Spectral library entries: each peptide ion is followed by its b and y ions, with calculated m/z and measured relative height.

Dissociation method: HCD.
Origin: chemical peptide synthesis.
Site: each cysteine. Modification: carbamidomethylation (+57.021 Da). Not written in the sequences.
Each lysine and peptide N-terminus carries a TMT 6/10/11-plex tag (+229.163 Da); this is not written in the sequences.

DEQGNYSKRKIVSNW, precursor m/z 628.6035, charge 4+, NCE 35
[
205.10; 54 y1
319.14; 21 y2
345.20; 100 b1
406.17; 9 y3
474.24; 64 b2
496.99; 8 y8 3+
512.94; 17 b9 3+
526.00; 8 y9 3+
566.35; 16 y7 2+
580.35; 25 y10 3+
602.30; 21 b3
618.36; 48 y11 3+
632.03; 4 b10 3+
637.37; 15 y12 3+
659.32; 21 b4
669.72; 7 b11 3+
680.06; 57 y13 3+
690.86; 8 b8 2+
702.75; 9 b12 3+
723.07; 80 y14 3+
731.76; 9 b13 3+
744.97; 5 y8 2+
769.77; 44 b14 3+
773.36; 26 b5
788.49; 8 y9 2+
936.43; 6 b6
955.55; 9 y12 2+
1019.58; 6 y13 2+
]

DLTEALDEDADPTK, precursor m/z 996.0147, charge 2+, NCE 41
[
345.20; 81 b1
376.28; 41 y1
458.28; 29 b2
477.32; 15 y2
559.33; 26 b3
574.38; 100 y3
688.37; 46 b4
759.41; 27 b5
872.49; 5 b6
875.47; 1 y6
1004.51; 1 y7
1116.56; 2 b8
1231.59; 5 b9
1417.65; 3 b11
]

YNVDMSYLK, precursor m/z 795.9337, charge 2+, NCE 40
[
376.28; 76 y1
393.23; 54 b1
489.36; 31 y2
507.28; 59 b2
606.34; 20 b3
652.42; 19 y3
721.37; 100 b4
739.46; 16 y4
852.41; 19 b5
870.50; 18 y5
939.44; 18 b6
985.52; 9 y6
1102.51; 7 b7
]

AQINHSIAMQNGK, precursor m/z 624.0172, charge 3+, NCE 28
[
301.21; 1 b1
338.20; 2 y4 2+
376.28; 6 y1
397.23; 30 b5 2+
403.72; 3 y5 2+
429.27; 4 b2
433.30; 32 y2
439.24; 1 y6 2+
440.75; 81 b6 2+
497.29; 33 b7 2+
532.81; 100 b8 2+
539.30; 1 y8 2+
542.35; 5 b3
547.34; 50 y3
598.33; 15 b9 2+
607.83; 7 y9 2+
656.39; 21 b4
662.36; 16 b10 2+
675.40; 40 y4
719.38; 6 b11 2+
793.45; 6 b5
806.44; 29 y5
877.48; 33 y6
880.48; 5 b6
990.56; 8 y7
993.57; 2 b7
1064.60; 2 b8
1077.59; 4 y8
1195.65; 1 b9
]

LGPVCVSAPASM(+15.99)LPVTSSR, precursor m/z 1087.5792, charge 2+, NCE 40
[
175.12; 36 y1
262.15; 16 y2
343.25; 100 b1
349.18; 37 y3
400.28; 81 b2
450.23; 17 y4
497.33; 14 b3
549.30; 10 y5
596.40; 53 b4
646.35; 65 y6
756.43; 68 b5
759.44; 31 y7
855.50; 37 b6
942.53; 64 b7
993.50; 2 y9
1013.57; 71 b8
1110.62; 3 b9
1161.59; 4 y11
1181.66; 10 b10
1232.63; 2 y12
1268.69; 12 b11
1319.66; 3 y13
1415.72; 2 b12
1724.93; 3 b15
]

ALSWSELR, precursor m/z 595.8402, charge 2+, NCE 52
[
175.12; 100 y1
288.20; 57 y2
301.21; 83 b1
414.29; 57 b2
417.25; 4 y3
501.32; 57 b3
504.28; 4 y4
687.40; 7 b4
690.36; 3 y5
774.43; 6 b5
777.39; 3 y6
]